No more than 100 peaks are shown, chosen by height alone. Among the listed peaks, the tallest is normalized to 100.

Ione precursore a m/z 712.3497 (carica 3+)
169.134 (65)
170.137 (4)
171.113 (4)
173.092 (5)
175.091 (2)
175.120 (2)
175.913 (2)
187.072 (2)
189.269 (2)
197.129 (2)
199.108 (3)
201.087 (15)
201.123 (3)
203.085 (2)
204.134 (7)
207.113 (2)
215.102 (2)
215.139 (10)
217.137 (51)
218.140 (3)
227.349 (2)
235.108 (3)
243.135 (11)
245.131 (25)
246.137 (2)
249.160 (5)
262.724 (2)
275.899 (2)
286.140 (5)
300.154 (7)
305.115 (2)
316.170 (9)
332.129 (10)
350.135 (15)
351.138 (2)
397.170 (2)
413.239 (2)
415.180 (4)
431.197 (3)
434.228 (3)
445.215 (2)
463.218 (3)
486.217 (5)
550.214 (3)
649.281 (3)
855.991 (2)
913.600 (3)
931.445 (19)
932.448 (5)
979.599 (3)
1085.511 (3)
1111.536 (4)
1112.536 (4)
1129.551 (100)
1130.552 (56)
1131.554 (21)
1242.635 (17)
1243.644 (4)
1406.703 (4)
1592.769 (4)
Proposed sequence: LMAEVDAYIPTPERDTEK(cam), probability 0.30 / LMAEVDAYIPTPERDTE(cam)K, probability 0.10
The fragments leave the site open.
Observed mass: 2134.027 Da
What each peak is for the leading candidate: 171.113 [int(PT-CO)] | 173.092 [int(AE-CO)] | 175.091 [int(MA-CO)] | 187.072 [int(DA)] | 199.108 [int(PT)] | 201.087 [int(AE)] | 203.085 [int(MA)] | 204.134 [y1] | 207.113 [int(AY-CO)] | 215.102 [int(VD)] | 217.137 [a2] | 218.140 [a2 isotope] | 235.108 [int(AY)] | 245.131 [b2] | 246.137 [b2 isotope] | 286.140 [int(VDA)] | 300.154 [int(AEV)] | 316.170 [b3] | 332.129 [int(MAE)] | 350.135 [int(DAY)] | 351.138 [int(DAY) isotope] | 415.180 [int(AEVD)] | 431.197 [int(MAEV)] | 434.228 [y3] | 445.215 [b4] | 463.218 [int(DAYI)] | 931.445 [y7] | 932.448 [y7 isotope] | 1111.536 [y9-H2O] | 1112.536 [y9-NH3] | 1129.551 [y9] | 1130.552 [y9 isotope] | 1131.554 [y9 2nd isotope] | 1242.635 [y10] | 1243.644 [y10 isotope]

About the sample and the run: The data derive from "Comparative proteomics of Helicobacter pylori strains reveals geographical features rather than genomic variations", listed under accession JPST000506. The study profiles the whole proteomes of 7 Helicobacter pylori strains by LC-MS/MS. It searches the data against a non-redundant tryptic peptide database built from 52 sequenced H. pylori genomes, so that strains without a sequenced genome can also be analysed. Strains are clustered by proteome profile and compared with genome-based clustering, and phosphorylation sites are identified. Recorded for this sample: organism: Helicobacter pylori. Cleavage enzyme: trypsin.